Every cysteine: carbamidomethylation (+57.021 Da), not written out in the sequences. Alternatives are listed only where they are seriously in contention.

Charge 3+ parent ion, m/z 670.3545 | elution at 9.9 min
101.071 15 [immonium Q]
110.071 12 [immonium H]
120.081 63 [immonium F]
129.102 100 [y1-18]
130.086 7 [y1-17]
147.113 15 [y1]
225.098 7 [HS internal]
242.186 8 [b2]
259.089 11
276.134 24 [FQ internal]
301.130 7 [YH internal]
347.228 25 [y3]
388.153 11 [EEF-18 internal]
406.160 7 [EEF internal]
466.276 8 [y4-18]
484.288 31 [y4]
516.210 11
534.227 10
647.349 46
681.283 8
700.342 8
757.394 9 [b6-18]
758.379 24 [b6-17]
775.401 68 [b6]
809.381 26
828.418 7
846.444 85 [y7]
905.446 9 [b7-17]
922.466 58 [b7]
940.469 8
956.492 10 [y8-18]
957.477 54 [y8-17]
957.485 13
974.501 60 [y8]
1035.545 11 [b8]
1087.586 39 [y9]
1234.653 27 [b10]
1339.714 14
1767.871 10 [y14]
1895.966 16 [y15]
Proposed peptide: IKEEFQFLQAQYHSLK
Chance of being right: 99%
Not ruled out: none close
Theoretical neutral mass: 2008.0418 Da
Mass error: -0.1 ppm
Matched intensity: 84%
Bond coverage: 10 of 15
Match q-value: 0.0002
Neutral mass: 2008.042 Da

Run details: Proteins were digested with trypsin. Analysis was carried out on Orbitrap Fusion Lumos.